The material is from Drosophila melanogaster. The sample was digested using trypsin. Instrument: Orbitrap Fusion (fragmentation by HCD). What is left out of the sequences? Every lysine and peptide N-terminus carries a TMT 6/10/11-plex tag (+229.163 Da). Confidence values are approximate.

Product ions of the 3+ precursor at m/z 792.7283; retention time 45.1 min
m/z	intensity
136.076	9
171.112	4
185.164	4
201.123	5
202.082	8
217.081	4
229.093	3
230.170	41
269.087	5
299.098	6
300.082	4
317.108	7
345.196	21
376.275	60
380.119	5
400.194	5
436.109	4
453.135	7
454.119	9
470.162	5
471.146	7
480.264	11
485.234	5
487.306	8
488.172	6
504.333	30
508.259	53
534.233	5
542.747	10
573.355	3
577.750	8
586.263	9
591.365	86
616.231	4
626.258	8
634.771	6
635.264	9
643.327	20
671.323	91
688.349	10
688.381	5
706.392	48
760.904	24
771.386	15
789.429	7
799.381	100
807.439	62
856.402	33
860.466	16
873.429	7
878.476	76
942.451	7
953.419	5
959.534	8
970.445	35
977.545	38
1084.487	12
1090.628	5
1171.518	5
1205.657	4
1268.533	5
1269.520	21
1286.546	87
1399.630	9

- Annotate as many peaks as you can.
  136.076 immonium Y | 171.112 VA internal | 202.082 NS internal | 217.081 TD internal | 229.093 NN internal | 230.170 cleaved tag | 299.098 NSD-H2O internal | 317.108 NSD internal | 345.196 b1 | 376.275 y1 | 480.264 a2 | 487.306 y2-NH3 | 504.333 y2 | 508.259 b2 | 573.355 y3-H2O | 591.365 y3 | 643.327 a3 | 671.323 b3 | 688.381 y4-H2O | 706.392 y4 | 771.386 a4 | 789.429 y5-H2O | 799.381 b4 | 807.439 y5 | 856.402 b5 | 860.466 y6-H2O | 878.476 y6 | 942.451 a6 | 953.419 b6-NH3 | 959.534 y7-H2O | 970.445 b6 | 977.545 y7 | 1084.487 b7 | 1090.628 y8 | 1171.518 b8 | 1205.657 y9 | 1268.533 b9-H2O | 1269.520 b9-NH3 | 1286.546 b9 | 1399.630 b10

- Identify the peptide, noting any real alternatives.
  DYYQGNNSDIVATDSQK [high, 99%]

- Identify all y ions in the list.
  y1, y2, y3, y4, y5, y6, y7, y8 and y9.